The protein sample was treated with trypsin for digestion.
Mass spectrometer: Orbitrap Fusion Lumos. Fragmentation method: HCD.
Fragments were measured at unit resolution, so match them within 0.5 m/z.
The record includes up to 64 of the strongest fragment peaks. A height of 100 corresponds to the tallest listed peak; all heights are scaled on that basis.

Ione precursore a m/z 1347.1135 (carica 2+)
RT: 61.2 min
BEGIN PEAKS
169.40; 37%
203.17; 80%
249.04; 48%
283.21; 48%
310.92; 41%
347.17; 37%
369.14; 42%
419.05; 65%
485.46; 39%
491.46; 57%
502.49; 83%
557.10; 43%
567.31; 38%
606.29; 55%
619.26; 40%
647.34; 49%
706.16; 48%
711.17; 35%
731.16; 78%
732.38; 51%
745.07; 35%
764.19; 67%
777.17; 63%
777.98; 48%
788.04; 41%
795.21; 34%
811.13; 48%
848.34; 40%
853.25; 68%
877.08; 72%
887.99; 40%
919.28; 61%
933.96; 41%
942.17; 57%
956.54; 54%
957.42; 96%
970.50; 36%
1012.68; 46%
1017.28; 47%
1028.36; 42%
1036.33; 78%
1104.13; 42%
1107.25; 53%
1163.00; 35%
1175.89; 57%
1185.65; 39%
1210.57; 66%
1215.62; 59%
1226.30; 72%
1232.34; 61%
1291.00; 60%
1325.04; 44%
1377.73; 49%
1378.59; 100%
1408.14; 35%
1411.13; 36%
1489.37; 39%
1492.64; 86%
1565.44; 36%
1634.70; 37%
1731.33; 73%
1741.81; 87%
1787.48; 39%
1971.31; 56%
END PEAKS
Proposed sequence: MVFTSSADGGSYIC[Carboxymethyl]TGTLLNN[Deamidated]GNSPK (30%); anything else (70%)
Observed mass: 2692.212 Da
Labelled peaks:
203.17  a2
731.16  y7
957.42  y9
1232.34  y24^2
1377.73  y13